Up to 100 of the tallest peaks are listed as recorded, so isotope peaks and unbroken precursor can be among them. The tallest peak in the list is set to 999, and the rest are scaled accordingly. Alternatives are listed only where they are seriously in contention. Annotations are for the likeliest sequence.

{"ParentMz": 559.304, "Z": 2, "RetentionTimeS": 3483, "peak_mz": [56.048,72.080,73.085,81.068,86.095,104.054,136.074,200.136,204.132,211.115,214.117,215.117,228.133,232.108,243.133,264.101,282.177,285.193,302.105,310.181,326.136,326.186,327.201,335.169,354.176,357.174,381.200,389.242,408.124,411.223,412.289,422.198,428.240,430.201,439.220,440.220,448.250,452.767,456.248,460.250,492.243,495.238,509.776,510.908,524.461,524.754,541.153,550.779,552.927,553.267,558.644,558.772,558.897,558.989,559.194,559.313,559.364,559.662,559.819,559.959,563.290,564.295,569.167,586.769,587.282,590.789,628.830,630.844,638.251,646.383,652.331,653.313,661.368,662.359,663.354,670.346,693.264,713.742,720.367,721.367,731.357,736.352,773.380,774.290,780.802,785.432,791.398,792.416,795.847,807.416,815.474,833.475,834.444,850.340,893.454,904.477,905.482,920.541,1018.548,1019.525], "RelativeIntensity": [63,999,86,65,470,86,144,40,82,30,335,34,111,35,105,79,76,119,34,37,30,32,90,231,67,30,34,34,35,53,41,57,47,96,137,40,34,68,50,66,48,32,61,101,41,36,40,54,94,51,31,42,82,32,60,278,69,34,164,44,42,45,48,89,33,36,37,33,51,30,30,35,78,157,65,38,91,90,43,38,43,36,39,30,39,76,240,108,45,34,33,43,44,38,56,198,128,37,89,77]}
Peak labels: imm(V) at 72.080, imm(L/I) at 86.095, imm(M) at 104.054, y2 at 204.132, b2 at 214.117, int. NL at 228.133, int. LE at 243.133, b3-NH3 at 310.181, b3 at 327.201, y3 at 335.169, int. NLE at 357.174, b4-NH3 at 439.220, b4-NH3 isotope at 440.220, y4 at 448.250, b4 at 456.248, precursor-NH3 2+ at 550.779, y5 at 563.290, b6-H2O at 652.331, b6-NH3 at 653.313, y6 at 662.359, b6 at 670.346, y7-H2O at 773.380, y7 at 791.398, y8 at 904.477, y8 isotope at 905.482
Peptide: VNLEVDIMGK
Reliability: near certain, 99%
Intensity explained: 46%
Backbone bonds with an ion: 7 of 9
From protein: Riboflavin synthase (L484_009818, W9STD1)
Observed mass: 1116.593 Da
Order taken from the database: V1-N2, G9-K10

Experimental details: The sample was prepared from Morus alba. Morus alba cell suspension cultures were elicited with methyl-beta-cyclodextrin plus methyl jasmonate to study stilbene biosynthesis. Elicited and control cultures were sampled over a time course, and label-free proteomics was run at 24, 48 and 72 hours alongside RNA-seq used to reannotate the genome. The sample: material: suspension culture cells; extract: total protein, phenol extraction, tryptic digest. Cleavage enzyme: trypsin. Spectra were acquired by CID fragmentation; the instrument was 6550 iFunnel Q-TOF LC/MS.